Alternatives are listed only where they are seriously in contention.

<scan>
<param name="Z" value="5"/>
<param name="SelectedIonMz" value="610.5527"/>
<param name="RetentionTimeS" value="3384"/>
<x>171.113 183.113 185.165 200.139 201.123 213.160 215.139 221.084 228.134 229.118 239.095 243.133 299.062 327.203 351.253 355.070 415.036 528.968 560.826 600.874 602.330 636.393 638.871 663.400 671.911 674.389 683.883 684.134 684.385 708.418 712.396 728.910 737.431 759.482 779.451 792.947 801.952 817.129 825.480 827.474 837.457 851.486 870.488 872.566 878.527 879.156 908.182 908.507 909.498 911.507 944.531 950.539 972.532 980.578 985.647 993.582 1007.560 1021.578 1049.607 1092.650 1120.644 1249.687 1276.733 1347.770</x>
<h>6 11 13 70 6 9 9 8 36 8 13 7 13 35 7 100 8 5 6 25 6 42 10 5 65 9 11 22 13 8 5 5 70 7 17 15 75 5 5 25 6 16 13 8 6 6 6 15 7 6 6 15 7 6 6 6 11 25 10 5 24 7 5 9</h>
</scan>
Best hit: NLVLEPRLVAGGGAVEMAASQLLTRKQVK
Match confidence: 0.99
Mass error: -0.2 ppm; Matched intensity: 59%; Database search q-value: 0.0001; Neutral mass: 3047.727 Da
Fragment matches:
m/z 171.113: int VA
m/z 185.165: int LV-28
m/z 200.139: a2
m/z 201.123: int VE-28
m/z 213.160: int LV
m/z 215.139: int LT
m/z 228.134: b2
m/z 229.118: int VE
m/z 243.133: int LE
m/z 327.203: b3
m/z 600.874: y10^2
m/z 636.393: y11^2
m/z 638.871: b13^2
m/z 663.400: y12-17^2
m/z 671.911: y12^2
m/z 674.389: b14^2
m/z 728.910: y13-17^2
m/z 737.431: y13^2
m/z 759.482: y6
m/z 792.947: y14-18^2
m/z 801.952: y14^2
m/z 827.474: y24^3
m/z 851.486: y15^2
m/z 870.488: y25^3
m/z 872.566: y7
m/z 908.182: y26^3
m/z 972.532: y19^2
m/z 985.647: y8
m/z 1276.733: b13
m/z 1347.770: b14

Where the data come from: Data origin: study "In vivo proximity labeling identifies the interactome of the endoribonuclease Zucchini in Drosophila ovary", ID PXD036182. Taxonomy: Drosophila melanogaster. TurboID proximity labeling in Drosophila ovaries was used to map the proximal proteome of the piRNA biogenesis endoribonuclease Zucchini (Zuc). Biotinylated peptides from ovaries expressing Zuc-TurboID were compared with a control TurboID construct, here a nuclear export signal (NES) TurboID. The sample: material: ovary; genotype: transgenic Zucchini-TurboID; treatment: bait: Zucchini-TurboID; extract: streptavidin-enriched biotinylated peptides. Digestion was done with trypsin. The measurements used Orbitrap Eclipse as the mass spectrometer and HCD for fragmentation.